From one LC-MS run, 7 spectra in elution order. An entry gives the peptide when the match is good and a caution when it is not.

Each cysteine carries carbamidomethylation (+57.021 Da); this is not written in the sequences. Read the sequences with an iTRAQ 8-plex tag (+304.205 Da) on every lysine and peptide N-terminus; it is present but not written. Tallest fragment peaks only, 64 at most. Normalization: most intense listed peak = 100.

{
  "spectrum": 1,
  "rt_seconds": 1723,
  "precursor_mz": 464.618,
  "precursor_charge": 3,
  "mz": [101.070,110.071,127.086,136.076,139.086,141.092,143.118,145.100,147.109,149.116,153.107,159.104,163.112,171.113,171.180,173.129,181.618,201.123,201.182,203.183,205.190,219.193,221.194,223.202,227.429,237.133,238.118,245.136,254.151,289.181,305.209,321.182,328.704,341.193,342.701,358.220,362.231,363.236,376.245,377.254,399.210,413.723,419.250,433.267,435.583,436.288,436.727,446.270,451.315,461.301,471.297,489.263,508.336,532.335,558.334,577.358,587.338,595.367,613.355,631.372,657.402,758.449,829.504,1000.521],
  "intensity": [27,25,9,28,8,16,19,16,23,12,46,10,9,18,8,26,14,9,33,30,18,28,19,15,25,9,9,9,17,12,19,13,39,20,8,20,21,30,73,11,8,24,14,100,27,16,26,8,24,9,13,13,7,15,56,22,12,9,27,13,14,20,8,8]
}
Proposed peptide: unknown

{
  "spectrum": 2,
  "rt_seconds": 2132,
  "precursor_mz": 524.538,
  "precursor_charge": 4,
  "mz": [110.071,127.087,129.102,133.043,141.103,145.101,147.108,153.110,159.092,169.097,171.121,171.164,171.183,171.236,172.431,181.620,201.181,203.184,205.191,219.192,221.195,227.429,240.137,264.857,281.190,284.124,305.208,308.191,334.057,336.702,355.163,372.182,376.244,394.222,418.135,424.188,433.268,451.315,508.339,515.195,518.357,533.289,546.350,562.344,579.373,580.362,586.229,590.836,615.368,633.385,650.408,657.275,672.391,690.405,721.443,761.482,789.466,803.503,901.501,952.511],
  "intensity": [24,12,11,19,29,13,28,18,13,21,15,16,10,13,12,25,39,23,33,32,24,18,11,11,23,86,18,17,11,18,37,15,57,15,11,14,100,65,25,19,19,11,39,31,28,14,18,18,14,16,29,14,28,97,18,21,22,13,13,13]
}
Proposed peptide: AGLSGVPADACAAAQK (confidence 99%)
Interpreted peaks:
433.268	b_2
690.405	b_5
284.124	int PAD
451.315	y_1
376.244	b_1
546.350	b_3
562.344	y_2-NH3
650.408	y_3
579.373	y_2
672.391	b_5-H2O
789.466	b_6
518.357	a_3
133.043	C(cam) immonium
721.443	y_4
305.208	cleaved tag
633.385	b_4
615.368	b_4-H2O
952.511	y_6
418.135	int ADAC

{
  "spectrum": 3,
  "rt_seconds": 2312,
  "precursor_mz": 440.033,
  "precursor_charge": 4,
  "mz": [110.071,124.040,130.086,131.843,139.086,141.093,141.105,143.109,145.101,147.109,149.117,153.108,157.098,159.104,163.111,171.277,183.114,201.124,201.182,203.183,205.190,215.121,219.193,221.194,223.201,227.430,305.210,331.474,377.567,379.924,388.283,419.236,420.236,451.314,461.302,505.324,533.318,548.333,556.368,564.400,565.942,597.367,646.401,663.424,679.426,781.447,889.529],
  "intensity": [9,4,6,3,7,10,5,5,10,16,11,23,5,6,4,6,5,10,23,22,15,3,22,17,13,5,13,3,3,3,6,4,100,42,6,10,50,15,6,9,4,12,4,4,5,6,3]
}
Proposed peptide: DLIKDLK (confidence 90%)
Interpreted peaks:
420.236	b_1
533.318	b_2
451.314	y_1
548.333	int KD
305.210	cleaved tag
597.367	b_5++
505.324	a_2
564.400	y_2
556.368	y_4++
679.426	y_3
646.401	b_3

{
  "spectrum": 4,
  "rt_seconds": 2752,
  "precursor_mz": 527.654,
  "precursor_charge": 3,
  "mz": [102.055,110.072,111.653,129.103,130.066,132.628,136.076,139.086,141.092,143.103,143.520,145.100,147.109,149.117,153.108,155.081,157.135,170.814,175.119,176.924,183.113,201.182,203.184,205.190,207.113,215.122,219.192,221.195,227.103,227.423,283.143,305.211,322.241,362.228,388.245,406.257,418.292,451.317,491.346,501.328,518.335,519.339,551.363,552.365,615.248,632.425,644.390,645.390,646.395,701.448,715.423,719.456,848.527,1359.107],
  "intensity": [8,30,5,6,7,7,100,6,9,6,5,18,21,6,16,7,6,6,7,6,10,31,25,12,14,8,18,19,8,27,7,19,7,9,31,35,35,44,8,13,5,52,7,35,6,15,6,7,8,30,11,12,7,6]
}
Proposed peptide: TIISFYTK (confidence 95%)
Interpreted peaks:
136.076	Y immonium
519.339	b_2
451.317	y_1
552.365	y_2
406.257	b_1
701.448	b_4-H2O
305.211	cleaved tag
632.425	b_3
501.328	b_2-H2O
719.456	b_4
715.423	y_3
491.346	a_2

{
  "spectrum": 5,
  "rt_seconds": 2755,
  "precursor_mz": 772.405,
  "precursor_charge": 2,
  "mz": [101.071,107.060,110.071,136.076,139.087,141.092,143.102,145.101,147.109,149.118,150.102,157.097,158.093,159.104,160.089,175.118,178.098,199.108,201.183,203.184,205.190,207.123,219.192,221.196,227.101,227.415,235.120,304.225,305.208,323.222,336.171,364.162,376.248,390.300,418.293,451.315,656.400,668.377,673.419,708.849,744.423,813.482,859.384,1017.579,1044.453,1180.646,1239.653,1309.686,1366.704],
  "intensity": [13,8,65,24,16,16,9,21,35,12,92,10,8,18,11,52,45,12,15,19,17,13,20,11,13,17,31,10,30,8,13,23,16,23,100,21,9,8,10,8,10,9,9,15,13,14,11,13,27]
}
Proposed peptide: not identified

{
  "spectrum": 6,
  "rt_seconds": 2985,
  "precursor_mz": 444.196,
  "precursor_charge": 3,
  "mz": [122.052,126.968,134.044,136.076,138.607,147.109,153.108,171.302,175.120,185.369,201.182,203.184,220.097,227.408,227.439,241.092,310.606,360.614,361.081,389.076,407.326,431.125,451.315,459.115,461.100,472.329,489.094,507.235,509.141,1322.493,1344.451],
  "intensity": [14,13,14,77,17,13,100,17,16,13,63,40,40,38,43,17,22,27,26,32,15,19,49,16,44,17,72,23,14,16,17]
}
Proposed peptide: no reliable match

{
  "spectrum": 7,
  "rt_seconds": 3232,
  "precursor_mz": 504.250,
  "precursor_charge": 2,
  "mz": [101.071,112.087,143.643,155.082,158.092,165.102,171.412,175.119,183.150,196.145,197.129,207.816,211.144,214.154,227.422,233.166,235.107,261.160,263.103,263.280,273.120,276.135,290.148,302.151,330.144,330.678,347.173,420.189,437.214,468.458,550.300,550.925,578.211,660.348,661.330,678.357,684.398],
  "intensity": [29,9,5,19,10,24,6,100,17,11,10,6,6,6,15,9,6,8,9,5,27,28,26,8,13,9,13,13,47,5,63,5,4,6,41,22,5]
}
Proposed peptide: unassigned

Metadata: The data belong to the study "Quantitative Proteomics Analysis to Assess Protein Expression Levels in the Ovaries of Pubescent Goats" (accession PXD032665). The sample was prepared from Capra hircus. The sample: strain: Anhui white goat; material: ovary; itraq mix: prepubertal and pubertal ovaries. Protease used: trypsin. The instrument was Q Exactive HF.